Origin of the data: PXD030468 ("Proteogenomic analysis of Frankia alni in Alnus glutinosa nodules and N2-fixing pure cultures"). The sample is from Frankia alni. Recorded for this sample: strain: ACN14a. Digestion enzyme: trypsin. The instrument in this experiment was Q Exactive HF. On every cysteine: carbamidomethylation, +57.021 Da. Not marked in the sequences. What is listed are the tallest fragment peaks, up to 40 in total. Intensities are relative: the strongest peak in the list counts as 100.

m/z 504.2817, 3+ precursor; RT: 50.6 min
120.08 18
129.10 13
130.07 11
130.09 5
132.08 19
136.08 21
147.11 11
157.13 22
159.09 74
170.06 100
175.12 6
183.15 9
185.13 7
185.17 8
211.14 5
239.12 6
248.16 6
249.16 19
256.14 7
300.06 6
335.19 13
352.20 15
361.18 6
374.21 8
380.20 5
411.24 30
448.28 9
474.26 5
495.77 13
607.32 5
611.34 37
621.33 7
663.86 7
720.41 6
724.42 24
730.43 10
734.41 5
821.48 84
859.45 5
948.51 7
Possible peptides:
- AILAGHDIVFLGER [0.90]
Mods: none
Molecular formula: C69H111N19O19
Calculated mass: 1509.8304 Da
Precursor error: -4.7 ppm
Explained intensity: 14%
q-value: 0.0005
Measured neutral mass: 1509.823 Da
Residues whose order the peaks leave open: A1-I2, A4-H6, D7-I8, G12-E13
Identified fragments: 157.13: a2; 120.08: F immonium; 185.13: b2; 948.51: y8; 621.33: y5; 663.86: y12^2; 720.41: y6; 361.18: y3; 175.12: y1; 607.32: y11^2; 474.26: y4